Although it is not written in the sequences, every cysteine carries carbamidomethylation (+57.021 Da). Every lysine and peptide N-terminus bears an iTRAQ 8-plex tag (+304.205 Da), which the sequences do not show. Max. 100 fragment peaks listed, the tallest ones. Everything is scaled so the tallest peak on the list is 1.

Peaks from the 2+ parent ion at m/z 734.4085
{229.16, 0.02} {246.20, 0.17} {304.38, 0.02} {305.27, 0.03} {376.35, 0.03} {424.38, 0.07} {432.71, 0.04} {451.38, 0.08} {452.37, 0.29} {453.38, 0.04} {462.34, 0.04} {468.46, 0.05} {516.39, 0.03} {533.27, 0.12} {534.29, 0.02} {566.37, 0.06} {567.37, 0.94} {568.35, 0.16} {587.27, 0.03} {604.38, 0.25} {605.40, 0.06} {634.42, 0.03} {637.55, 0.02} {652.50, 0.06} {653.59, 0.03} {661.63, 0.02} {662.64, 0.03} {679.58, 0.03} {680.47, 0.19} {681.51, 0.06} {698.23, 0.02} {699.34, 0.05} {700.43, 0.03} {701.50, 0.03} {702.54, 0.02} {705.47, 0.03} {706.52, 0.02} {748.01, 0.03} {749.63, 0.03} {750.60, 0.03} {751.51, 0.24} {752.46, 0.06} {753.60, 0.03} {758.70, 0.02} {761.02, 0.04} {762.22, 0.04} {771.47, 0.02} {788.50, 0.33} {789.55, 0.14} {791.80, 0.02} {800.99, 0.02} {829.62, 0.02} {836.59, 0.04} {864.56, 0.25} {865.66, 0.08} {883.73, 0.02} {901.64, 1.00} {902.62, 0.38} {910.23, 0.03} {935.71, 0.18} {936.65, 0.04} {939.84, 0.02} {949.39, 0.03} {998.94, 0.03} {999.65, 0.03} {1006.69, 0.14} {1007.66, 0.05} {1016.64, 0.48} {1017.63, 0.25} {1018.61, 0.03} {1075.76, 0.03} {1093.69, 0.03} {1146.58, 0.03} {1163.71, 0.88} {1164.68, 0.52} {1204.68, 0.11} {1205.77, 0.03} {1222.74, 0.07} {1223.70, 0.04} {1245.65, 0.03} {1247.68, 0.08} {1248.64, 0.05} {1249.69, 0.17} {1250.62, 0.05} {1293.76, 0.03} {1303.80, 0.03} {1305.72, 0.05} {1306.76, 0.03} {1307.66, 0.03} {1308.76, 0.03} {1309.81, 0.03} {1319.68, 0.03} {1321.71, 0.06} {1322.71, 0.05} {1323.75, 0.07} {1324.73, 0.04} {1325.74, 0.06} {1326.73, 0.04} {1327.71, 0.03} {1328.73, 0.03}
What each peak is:
246.20,y2 +AR
462.34,y4 +SE
533.27,y5 +A
604.38,y6 +A
788.50,y8 +AL
901.64,y9 +L
1016.64,y10 +D
452.37,b1 +F
567.37,b2 +D
680.47,b3 +L
751.51,b4 +A
864.56,b5 +L
935.71,b6 +A
1006.69,b7 +A
1093.69,b8 +S
1222.74,b9 +E
1293.76,b10 +A
229.16,y2-NH3
771.47,y8-NH3
1075.76,b8-H2O
1204.68,b9-H2O
424.38,a1
652.50,a3
836.59,a5
453.38,b1 13C
534.29,y5 13C
568.35,b2 13C
605.40,y6 13C
681.51,b3 13C
752.46,b4 13C
789.55,y8 13C
865.66,b5 13C
902.62,y9 13C
936.65,b6 13C
1007.66,b7 13C
1017.63,y10 13C
1205.77,b9-H2O 13C
1223.70,b9 13C
Candidates:
1) FDLALAASEAR (confident)
Mods: only the fixed ones
Chemical formula: C58[13C]7H106N17[15N]O20
Calculated monoisotopic mass: 1466.8036 Da
Intensity explained: 64%
Cleavages seen: 10 of 10
Source protein: RNA polymerase-associated protein CTR9 homolog (Ctr9, G3V897)
Location: 805-815

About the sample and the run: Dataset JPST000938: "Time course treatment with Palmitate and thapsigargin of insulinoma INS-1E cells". The specimen is from Rattus rattus. Proteins digested, iTRAQ 8-plex labelled, pooled, fractionated by liquid chromatography (fractions each run separately), analysed by LC-MS/MS on LTQ Orbitrap Velos. Sample details: material: INS-1E insulinoma cells; strain: INS-1E. Proteolysis was carried out with trypsin. Measured on LTQ Orbitrap Velos (CID). Expect fragment mass errors of up to 0.5 m/z.